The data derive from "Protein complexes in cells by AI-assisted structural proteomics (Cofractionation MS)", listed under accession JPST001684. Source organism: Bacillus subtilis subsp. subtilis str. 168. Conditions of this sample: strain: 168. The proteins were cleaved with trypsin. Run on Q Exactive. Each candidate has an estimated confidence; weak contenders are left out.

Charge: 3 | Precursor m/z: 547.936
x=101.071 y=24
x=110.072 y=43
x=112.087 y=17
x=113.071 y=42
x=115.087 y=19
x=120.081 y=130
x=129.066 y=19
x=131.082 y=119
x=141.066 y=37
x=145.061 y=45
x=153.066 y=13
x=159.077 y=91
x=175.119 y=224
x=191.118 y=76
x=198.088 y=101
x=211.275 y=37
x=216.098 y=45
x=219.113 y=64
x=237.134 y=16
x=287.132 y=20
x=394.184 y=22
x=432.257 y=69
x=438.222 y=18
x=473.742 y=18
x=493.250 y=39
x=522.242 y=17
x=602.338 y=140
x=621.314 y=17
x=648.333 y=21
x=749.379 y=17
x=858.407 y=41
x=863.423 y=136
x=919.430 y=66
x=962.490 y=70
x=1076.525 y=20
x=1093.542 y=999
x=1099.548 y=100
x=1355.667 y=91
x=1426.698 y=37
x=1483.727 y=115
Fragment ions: -
Possible peptides: not identified